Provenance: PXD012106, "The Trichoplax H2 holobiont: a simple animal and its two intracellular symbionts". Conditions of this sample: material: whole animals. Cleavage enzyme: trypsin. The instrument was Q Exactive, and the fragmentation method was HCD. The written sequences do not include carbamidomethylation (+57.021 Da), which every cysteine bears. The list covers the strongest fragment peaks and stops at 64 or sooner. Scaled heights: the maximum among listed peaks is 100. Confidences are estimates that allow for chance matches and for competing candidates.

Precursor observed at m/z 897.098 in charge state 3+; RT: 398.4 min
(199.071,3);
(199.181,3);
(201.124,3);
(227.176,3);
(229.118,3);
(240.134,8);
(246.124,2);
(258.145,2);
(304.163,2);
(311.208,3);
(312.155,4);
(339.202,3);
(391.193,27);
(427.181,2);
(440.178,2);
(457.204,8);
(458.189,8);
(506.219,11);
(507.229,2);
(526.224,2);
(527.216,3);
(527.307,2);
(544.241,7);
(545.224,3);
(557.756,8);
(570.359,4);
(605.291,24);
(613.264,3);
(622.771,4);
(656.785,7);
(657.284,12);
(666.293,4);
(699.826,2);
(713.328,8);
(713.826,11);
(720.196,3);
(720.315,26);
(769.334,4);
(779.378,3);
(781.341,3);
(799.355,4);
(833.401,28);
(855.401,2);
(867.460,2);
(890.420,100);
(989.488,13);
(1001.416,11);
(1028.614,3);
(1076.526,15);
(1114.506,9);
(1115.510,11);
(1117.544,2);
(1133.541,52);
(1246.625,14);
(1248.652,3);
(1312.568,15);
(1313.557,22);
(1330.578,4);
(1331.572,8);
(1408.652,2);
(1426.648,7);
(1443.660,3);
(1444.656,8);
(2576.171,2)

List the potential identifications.
1. LGGNDSPSASDIESILGSVGIDVDSER 0.99

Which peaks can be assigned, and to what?
- IL-CO internal, 199.181
- SI internal, 201.124
- IL internal, 227.176
- DI internal, 229.118
- LGS-H2O internal, 240.134
- LGS internal, 258.145
- y2, 304.163
- y3, 391.193
- b5-NH3, 440.178
- b5, 457.204
- PSASD internal, 458.189
- y4, 506.219
- b6-H2O, 526.224
- b6-NH3, 527.216
- b6, 544.241
- y5, 605.291
- y6, 720.315
- b9-H2O, 781.341
- b9, 799.355
- y7, 833.401
- y8, 890.420
- y9, 989.488
- b11, 1001.416
- y10, 1076.526
- b12, 1114.506
- b12 iso1, 1115.510
- y11, 1133.541
- y12, 1246.625
- b14-H2O, 1312.568
- b14-NH3, 1313.557
- b14, 1330.578
- b15-NH3, 1426.648
- b15, 1443.660
- y26, 2576.171

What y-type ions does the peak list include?
y2, y3, y4, y5, y6, y7, y8, y9, y10, y11, y12 and y26.

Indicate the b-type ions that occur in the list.
b5, b6, b9, b11, b12, b14 and b15.